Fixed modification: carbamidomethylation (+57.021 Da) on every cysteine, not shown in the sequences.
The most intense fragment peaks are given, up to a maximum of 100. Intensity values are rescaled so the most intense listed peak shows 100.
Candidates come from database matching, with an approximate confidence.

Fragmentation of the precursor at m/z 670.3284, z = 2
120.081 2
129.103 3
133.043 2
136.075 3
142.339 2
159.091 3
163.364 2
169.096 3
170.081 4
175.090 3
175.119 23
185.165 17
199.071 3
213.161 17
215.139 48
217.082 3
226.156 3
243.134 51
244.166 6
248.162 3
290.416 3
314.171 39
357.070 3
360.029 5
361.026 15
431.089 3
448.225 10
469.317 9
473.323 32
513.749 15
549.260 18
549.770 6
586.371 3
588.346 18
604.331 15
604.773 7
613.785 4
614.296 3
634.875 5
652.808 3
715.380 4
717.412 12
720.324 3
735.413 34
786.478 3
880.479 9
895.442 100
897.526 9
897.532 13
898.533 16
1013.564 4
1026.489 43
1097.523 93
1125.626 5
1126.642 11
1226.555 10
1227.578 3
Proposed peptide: LEAMCFDGIKR
Conf.: near certain
PTMs: only the fixed ones
Share of listed intensity explained: 71%
Source protein: Eukaryotic translation initiation factor 4C (LOC118267011, A0A2H1WP48)
Position in protein: 47-57
Protein's organism: Spodoptera frugiperda
Neutral mass: 1338.642 Da
What each peak is: 175.12 y1, 473.32 y4, 588.35 y5, 735.41 y6, 895.44 y7, 448.23 y7²⁺, 1026.49 y8, 513.75 y8²⁺, 1097.52 y9, 549.26 y9²⁺, 1226.56 y10, 613.79 y10²⁺, 243.13 b2, 314.17 b3, 717.41 y6-H2O, 604.77 y10-H2O²⁺, 215.14 a2, 120.08 imm(F), 133.04 imm(C(cam))

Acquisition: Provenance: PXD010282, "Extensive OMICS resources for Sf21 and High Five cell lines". Species in the dataset: Spodoptera frugiperda and Trichoplusia ni. Conditions of this sample: strain: High Five; material: cells; extract: tryptic peptides, high pH reversed-phase prefractionated; method: MaxQuant Andromeda peak list, HCD FTMS. Proteins were digested with trypsin. The software merged each recognised isotope cluster into one peak at charge 1.